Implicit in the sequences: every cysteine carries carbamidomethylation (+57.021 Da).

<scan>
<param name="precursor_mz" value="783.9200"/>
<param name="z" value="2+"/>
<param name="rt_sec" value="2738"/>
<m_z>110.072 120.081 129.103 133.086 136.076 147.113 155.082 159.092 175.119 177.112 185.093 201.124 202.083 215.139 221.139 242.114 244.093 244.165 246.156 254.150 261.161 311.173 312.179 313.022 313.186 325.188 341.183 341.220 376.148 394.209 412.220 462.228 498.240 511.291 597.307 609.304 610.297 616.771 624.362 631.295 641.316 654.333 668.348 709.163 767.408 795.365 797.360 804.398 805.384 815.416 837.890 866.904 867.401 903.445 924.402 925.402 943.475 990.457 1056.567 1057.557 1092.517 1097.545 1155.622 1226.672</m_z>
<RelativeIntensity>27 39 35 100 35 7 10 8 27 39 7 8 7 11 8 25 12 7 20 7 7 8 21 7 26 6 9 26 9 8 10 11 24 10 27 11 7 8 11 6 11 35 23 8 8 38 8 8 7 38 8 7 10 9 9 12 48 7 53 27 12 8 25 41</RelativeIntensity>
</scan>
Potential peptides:
  SPGVAVIQFAVGEHR | secure
Mods: none
Formula: C70H111N21O20
Theoretical neutral mass: 1565.8314 Da
Intensity explained: 47%
Cleavages seen: 12 of 14
Species: Homo sapiens
Annotation:
ion	m/z
y9	1056.567
y8	943.475
y11	1226.672
immonium F	120.081
y7	815.416
y1	175.119
immonium H	110.072
y5	597.307
a4	313.186
VIQ internal	341.220
b3	242.114
y10	1155.622
y4	498.240
y6	668.348
y2	312.179
b5	412.220
PG internal	155.082
b6	511.291
b4	341.183
b5-H2O	394.209
PGV internal	254.150
b2	185.093
PGVA internal	325.188

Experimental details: The specimen is from Homo sapiens. Precursors were fragmented using HCD.